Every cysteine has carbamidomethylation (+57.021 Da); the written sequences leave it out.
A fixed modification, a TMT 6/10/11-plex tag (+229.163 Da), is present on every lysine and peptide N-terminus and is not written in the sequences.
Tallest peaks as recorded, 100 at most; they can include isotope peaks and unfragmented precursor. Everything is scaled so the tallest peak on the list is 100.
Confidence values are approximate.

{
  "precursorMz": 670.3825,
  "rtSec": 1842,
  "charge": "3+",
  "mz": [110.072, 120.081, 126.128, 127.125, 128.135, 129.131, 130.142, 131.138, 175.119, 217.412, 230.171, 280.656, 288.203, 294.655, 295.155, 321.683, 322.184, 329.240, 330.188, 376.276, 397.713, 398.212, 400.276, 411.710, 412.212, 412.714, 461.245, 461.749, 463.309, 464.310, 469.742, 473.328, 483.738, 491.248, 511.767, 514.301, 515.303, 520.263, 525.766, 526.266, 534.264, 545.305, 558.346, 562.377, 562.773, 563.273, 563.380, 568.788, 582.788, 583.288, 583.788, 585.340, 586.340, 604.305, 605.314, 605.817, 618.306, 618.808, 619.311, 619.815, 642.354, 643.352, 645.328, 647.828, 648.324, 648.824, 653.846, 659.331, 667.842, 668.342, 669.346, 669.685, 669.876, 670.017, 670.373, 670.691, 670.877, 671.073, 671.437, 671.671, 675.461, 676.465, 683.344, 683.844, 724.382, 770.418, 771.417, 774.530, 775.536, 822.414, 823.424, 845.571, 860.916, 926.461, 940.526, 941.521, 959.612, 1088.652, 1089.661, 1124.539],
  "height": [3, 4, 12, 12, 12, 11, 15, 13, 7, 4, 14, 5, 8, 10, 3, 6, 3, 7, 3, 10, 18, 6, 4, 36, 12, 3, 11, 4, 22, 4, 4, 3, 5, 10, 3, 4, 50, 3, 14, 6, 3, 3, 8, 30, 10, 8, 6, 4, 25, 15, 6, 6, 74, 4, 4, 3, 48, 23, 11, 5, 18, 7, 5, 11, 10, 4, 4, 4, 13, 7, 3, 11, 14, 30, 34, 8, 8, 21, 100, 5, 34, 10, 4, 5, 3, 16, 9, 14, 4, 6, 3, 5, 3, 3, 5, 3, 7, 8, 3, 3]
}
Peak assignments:
110.072	Imm-H
126.128	tag reporter
127.125	tag reporter
128.135	tag reporter
129.131	tag reporter
130.142	tag reporter
131.138	tag reporter
230.171	whole tag
376.276	y1
411.710	b5^2
412.212	b5^2 iso1
412.714	b5^2 iso2
461.245	b6^2
461.749	b6^2 iso1
463.309	y2
464.310	y2 iso1
491.248	b2
525.766	b7^2
526.266	b7^2 iso1
562.377	y3
563.380	y3 iso1
582.788	b8^2
583.288	b8^2 iso1
583.788	b8^2 iso2
618.306	b9^2
618.808	b9^2 iso1
619.311	b9^2 iso2
619.815	b9^2 iso3
659.331	b10-NH3^2
667.842	b10^2
668.342	b10^2 iso1
675.461	y4
676.465	y4 iso1
724.382	b11^2
774.530	y5
775.536	y5 iso1
822.414	b5
823.424	b5 iso1
845.571	y6
959.612	y7
1088.652	y8
1089.661	y8 iso1
Proposed peptides:
* CTPPHVENAVIVSK [99%]
Chemical formula: C83[13C]8H151N21[15N]2O25S; Backbone bonds with an ion: 10 of 13; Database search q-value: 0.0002; Precursor neutral mass: 2008.126 Da; Residues whose order the peaks leave open: C1-T2, P3-H5

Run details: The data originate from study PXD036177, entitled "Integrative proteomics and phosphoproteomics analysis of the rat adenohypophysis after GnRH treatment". Taxon: Rattus norvegicus. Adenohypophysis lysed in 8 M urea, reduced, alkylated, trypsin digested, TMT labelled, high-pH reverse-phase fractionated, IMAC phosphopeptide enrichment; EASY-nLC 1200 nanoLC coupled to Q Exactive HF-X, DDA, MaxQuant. Experimental condition: material: adenohypophysis; multiplexed conditions: negative control and GnRH (gonadorelin) treated. Cleaved with trypsin. Fragment ions were generated by HCD.